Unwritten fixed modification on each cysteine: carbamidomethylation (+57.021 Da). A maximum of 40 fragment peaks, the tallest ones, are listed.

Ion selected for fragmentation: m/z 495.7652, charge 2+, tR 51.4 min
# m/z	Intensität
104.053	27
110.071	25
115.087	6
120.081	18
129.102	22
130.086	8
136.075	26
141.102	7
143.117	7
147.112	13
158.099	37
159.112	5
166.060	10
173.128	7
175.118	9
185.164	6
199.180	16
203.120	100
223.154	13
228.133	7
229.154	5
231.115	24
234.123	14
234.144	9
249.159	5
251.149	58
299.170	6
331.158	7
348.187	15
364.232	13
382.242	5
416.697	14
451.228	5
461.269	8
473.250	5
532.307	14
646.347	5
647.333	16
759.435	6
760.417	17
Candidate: MVIN[+0.9840]ALNSK
Posterior probability: 98%
Mods: deamidation on N4; Monoisotopic mass: 989.5216 Da; Bonds covered: 7 of 8; Protein match: Malate synthase (DASC09_033180, A0AAV5QMI8); Protein positions: 107-115; Stretches of unproven order: M1-V2
Fragment annotation:
* 147.112 = y1
* 234.144 = y2
* 348.187 = y3
* 461.269 = y4
* 532.307 = y5
* 647.333 = y6
* 760.417 = y7
* 231.115 = b2
* 129.102 = y1-H2O
* 130.086 = y1-NH3
* 331.158 = y3-NH3
* 203.120 = a2
* 228.133 = LN internal
* 299.170 = ALN internal
* 104.053 = imm(M)

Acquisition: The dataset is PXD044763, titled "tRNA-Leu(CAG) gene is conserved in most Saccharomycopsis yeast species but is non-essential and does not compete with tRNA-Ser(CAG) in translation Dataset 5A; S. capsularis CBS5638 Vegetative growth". The sample originates from Saccharomycopsis capsularis. The sample: strain: CBS5638; material: cells; time: 3 days (vegetative growth); medium: YPD agar. The peptides come from proteins digested with trypsin. Instrument: Q Exactive; fragmentation: HCD.